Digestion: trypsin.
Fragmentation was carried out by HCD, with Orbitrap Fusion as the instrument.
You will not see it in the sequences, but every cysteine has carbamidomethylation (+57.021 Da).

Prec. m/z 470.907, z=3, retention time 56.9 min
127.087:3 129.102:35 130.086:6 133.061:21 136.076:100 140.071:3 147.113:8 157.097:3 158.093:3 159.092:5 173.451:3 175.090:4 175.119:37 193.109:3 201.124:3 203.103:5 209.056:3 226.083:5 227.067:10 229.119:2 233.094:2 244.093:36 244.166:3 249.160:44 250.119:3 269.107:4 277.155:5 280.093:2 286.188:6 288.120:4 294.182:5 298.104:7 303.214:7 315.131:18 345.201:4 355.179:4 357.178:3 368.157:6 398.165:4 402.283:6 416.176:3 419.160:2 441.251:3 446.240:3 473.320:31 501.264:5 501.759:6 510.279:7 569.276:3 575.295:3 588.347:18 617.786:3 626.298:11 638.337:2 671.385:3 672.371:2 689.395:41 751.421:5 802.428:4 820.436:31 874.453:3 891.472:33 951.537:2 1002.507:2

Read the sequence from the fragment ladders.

The precursor sits at m/z 470.907 with charge 3+, so the neutral mass is 1409.699 Da.

y series | from C-terminus | start H2O + H+ (19.018):
y1 175.119: +156.101 = R
y2 303.214: +128.095 = K
y3 402.283: +99.069 = V
y4 473.320: +71.037 = A
y5 588.347: +115.027 = D
y6 689.395: +101.048 = T
y7 820.436: +131.041 = M
y8 891.472: +71.036 = A
Whole peptide (MH+) minus the last y ion: 519.23 = residues not identified by this step

The steps fix [gap 519.23]AMTDAVKR, where a mass stands for residues that they leave open.

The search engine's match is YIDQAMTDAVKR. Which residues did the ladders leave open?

The gap of 519.23 is YIDQ, calculated 519.233.
Peptide mass: 1409.697 Da (calculated).

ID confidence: 99%
Interpreted peaks: imm Y = 136.076 | y1-NH3 = 158.093 | y1 = 175.119 | internal-ID-CO = 201.124 | internal-ID = 229.119 | internal-MT = 233.094 | internal-DQ = 244.093 | a2 = 249.160 | b2 = 277.155 | y2-NH3 = 286.188 | internal-TDA = 288.120 | y2 = 303.214 | internal-DQA = 315.131 | y6++ = 345.201 | internal-IDQ = 357.178 | y3 = 402.283 | internal-AMTD = 419.160 | y8++ = 446.240 | y4 = 473.320 | y9-H2O++ = 501.264 | y9-NH3++ = 501.759 | y5 = 588.347 | y6-H2O = 671.385 | y6-NH3 = 672.371 | y6 = 689.395 | y7-H2O = 802.428 | y7 = 820.436 | y8-NH3 = 874.453 | y8 = 891.472 | y9-NH3 = 1002.507